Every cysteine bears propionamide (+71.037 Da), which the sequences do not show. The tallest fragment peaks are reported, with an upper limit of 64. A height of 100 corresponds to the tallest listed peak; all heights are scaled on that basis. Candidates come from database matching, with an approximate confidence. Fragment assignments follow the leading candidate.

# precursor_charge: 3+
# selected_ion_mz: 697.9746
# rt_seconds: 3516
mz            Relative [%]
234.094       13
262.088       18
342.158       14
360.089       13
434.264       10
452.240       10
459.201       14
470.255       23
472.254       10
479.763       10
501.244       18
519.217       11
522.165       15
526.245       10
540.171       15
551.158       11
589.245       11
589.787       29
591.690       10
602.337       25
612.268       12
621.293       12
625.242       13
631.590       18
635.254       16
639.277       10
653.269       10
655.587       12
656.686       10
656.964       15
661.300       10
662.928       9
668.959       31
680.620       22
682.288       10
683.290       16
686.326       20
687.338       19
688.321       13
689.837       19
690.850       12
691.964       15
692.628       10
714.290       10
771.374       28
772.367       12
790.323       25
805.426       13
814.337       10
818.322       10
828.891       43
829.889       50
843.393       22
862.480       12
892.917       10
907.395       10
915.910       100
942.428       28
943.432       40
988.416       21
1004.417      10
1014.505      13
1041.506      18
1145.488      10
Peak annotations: 234.094 = a2; 262.088 = b2; 452.240 = y3-H2O; 470.255 = y3; 501.244 = internal YSLH; 551.158 = b4; 589.787 = y9++; 668.959 = y15+++; 689.837 = y11++; 691.964 = precursor-H2O+++; 771.374 = y12++; 828.891 = y13++; 907.395 = y14-NH3++; 915.910 = y14++; 942.428 = y7; 1041.506 = y8
Suggested sequence: SCCDYSLHVDIS[Formyl]EWHK, probability 45%

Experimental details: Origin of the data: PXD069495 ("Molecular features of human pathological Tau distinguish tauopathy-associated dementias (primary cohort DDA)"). Sampled organism(s): Homo sapiens. Experimental condition: material: cerebral cortex; clinical group: chronic traumatic encephalopathy; extract: sarkosyl-insoluble fraction. The sample was digested using trypsin. Spectra from timsTOF Pro.